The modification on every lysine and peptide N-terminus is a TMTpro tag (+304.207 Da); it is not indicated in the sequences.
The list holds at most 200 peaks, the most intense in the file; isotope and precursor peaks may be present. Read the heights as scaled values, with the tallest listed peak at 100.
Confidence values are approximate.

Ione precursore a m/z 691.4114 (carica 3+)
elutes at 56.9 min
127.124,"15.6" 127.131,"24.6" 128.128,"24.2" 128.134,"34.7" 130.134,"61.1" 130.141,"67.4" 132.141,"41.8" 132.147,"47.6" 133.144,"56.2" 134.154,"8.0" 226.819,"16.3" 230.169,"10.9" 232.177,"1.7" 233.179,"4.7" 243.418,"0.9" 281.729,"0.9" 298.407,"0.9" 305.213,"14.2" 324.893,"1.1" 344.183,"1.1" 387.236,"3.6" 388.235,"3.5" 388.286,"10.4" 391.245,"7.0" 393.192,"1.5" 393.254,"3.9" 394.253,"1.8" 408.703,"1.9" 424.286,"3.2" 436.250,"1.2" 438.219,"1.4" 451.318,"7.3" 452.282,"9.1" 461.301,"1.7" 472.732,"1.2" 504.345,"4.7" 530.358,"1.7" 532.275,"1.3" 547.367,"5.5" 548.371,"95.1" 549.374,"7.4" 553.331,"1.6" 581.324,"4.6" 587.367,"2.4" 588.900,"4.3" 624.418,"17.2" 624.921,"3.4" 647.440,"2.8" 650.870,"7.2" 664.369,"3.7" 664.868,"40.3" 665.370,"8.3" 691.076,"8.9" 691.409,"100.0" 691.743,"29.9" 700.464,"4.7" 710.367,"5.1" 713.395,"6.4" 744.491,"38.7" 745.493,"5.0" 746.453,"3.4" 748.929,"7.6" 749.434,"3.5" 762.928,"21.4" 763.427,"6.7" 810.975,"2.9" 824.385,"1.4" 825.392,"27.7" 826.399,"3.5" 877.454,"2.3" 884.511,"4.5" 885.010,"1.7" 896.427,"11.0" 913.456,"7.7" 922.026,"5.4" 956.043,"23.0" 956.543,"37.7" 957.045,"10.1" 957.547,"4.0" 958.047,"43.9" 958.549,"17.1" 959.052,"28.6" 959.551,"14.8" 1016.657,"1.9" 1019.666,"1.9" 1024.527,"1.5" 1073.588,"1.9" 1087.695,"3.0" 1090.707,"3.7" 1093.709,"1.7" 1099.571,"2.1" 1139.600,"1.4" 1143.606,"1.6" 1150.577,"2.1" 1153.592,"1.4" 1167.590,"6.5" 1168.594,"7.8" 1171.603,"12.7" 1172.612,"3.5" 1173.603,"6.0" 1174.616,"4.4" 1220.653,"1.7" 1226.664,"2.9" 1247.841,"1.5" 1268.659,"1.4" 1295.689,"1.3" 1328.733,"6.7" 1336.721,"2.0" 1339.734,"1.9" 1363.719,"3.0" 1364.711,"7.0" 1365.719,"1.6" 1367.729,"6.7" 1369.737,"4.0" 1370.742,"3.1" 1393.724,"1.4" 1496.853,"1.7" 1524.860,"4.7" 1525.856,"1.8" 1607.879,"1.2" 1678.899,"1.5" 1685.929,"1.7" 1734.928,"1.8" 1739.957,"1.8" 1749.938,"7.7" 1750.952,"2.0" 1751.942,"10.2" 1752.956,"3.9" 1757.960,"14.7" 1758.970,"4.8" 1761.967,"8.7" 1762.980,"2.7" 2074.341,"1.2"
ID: FEEDAKPVPK (0.99)
Calculated monoisotopic mass: 2071.2135 Da
Error: -0.6 ppm
Intensity explained: 65%
Protein match: GTPase Era (era, Q6MLR4)
Residues: 221-230
Organism: Bdellovibrio bacteriovorus
Neutral mass: 2071.212 Da
What each peak is: 691.409 is parent^3 | 548.371 is y2 | 130.141 is reporter | 130.134 is reporter | 133.144 is reporter | 132.147 is reporter | 132.141 is reporter | 664.868 is b6^2 | 744.491 is y4 | 128.134 is reporter | 691.743 is parent^3 isotope | 825.392 is b4 | 127.131 is reporter | 128.128 is reporter | 762.928 is b8^2 | 624.418 is y6^2 | 127.124 is reporter | 305.213 is tag ion | 896.427 is b5 | 452.282 is b1 | 665.370 is b6^2 isotope | 134.154 is reporter | 549.374 is y2 isotope | 451.318 is y1 | 763.427 is b8^2 isotope | 1328.733 is b6 | 713.395 is b7^2 | 710.367 is b3 | 745.493 is y4 isotope | 504.345 is internal AK | 700.464 is internal AKPV | 1524.860 is b8 | 581.324 is b2 | 588.900 is y5^2 | 826.399 is b4 isotope | 624.921 is y6^2 isotope | 746.453 is y8^2 | 424.286 is a1 | 810.975 is y9^2 | 647.440 is y3 | 1525.856 is b8 isotope | 1496.853 is a8 | 530.358 is y2-H2O | 553.331 is a2 | 1247.841 is y6

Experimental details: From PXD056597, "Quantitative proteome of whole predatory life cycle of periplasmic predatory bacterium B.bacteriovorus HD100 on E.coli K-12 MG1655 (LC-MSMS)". The sample comes from Bdellovibrio bacteriovorus HD100. Sample conditions: strain: HD100 and K-12 MG1655; material: cell pellet; genotype: wild type; medium: Ca/HEPES buffer. The peptides come from proteins digested with trypsin. MS instrument: Orbitrap Fusion Lumos.